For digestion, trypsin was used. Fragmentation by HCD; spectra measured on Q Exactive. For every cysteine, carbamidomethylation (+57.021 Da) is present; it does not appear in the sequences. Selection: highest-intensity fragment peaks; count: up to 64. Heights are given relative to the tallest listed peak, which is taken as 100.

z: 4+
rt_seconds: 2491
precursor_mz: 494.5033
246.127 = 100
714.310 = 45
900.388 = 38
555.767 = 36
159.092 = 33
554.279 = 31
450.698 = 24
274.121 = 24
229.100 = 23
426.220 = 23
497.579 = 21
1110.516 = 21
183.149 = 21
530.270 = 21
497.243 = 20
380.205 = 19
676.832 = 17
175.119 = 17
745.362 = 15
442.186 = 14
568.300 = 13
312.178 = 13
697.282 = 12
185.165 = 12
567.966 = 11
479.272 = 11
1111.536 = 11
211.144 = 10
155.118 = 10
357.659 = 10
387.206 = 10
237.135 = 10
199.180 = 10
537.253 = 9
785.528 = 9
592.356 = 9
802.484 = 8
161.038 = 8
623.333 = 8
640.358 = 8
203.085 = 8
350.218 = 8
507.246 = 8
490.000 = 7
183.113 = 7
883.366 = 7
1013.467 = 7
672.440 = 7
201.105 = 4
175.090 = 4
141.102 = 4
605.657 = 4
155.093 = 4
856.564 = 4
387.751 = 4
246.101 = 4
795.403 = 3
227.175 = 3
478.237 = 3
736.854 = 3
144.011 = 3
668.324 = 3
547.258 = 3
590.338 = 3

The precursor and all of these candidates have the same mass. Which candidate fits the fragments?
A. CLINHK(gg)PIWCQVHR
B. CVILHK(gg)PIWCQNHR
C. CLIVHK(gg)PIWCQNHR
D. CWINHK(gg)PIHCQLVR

Candidate C: CLIVHK(gg)PIWCQNHR. b and y ions with a match: 8 for A, 17 for B, 21 for C and 2 for D.

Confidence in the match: secure
Identified fragments: 159.092 = imm(W); 175.119 = y1+; 183.149 = PI-CO internal; 199.180 = LI-CO internal; 211.144 = PI internal; 227.175 = LI internal; 237.135 = VH internal; 246.127 = a2+; 274.121 = b2+; 312.178 = y2+; 350.218 = IVH internal; 357.659 = y5++; 380.205 = HK(gg) internal; 387.206 = b3+; 426.220 = y3+; 442.186 = y6-NH3++; 450.698 = y6++; 479.272 = VHK(gg) internal; 490.000 = p-H2O++++; 497.243 = y10+++; 497.579 = y10+++ isotope; 507.246 = y7++; 530.270 = y11+++; 537.253 = y4-NH3+; 547.258 = y8-NH3++; 554.279 = y4+; 555.767 = y8++; 567.966 = y12+++; 568.300 = y12+++ isotope; 590.338 = HK(gg)PI internal; 592.356 = IVHK(gg) internal; 605.657 = y13+++; 623.333 = b5+; 668.324 = y9-NH3++; 676.832 = y9++; 697.282 = y5-NH3+; 714.310 = y5+; 736.854 = y10-NH3++; 745.362 = y10++; 883.366 = y6-NH3+; 900.388 = y6+; 1013.467 = y7+; 1110.516 = y8+